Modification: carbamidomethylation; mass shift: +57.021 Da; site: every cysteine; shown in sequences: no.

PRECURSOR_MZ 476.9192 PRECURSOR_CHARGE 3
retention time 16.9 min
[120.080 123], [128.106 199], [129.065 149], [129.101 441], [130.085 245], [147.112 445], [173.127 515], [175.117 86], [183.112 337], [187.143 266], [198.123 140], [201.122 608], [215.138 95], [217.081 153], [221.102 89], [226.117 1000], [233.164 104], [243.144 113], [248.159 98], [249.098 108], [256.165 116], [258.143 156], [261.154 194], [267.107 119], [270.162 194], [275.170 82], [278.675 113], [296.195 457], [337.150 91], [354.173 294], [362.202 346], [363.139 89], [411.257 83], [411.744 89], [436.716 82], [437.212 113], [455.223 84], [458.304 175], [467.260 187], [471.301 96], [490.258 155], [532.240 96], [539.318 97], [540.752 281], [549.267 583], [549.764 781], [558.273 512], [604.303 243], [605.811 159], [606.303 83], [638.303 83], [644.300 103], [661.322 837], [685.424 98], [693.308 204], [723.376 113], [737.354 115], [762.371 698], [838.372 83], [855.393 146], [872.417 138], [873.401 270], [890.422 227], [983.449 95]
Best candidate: VTIPQQTGNQSQK (prob. 0.99)
Mods: none; Theoretical neutral mass: 1427.7369 Da; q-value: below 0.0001; Organism: Caenorhabditis elegans; Observed mass: 1427.736 Da; Order not shown by the fragments: V1-T2
Annotated peaks:
m/z 129.101: y1-H2O
m/z 130.085: y1-NH3
m/z 147.112: y1
m/z 173.127: a2
m/z 183.112: b2-H2O
m/z 187.143: TI-CO internal
m/z 198.123: PQ-CO internal
m/z 201.122: b2
m/z 215.138: TI internal
m/z 226.117: PQ internal
m/z 258.143: y2-NH3
m/z 275.170: y2
m/z 296.195: b3-H2O
m/z 354.173: PQQ internal
m/z 362.202: y3
m/z 411.257: b4
m/z 436.716: y8-H2O++
m/z 455.223: PQQT internal
m/z 467.260: IPQQ internal
m/z 490.258: y4
m/z 539.318: b5
m/z 549.267: y10-H2O++
m/z 549.764: y10-NH3++
m/z 558.273: y10++
m/z 604.303: y5
m/z 605.811: y11-H2O++
m/z 606.303: y11-NH3++
m/z 644.300: y6-NH3
m/z 661.322: y6
m/z 762.371: y7
m/z 872.417: y8-H2O
m/z 873.401: y8-NH3
m/z 890.422: y8

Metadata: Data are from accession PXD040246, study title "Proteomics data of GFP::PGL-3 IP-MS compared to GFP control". The analysed material came from Caenorhabditis elegans. Sample details: material: embryos; treatment: heat stress (26 °C); extract: GFP-Trap immunoprecipitation. Proteolysis was carried out with trypsin. Peptides were fragmented with HCD and the spectra were recorded on Orbitrap Exploris 480.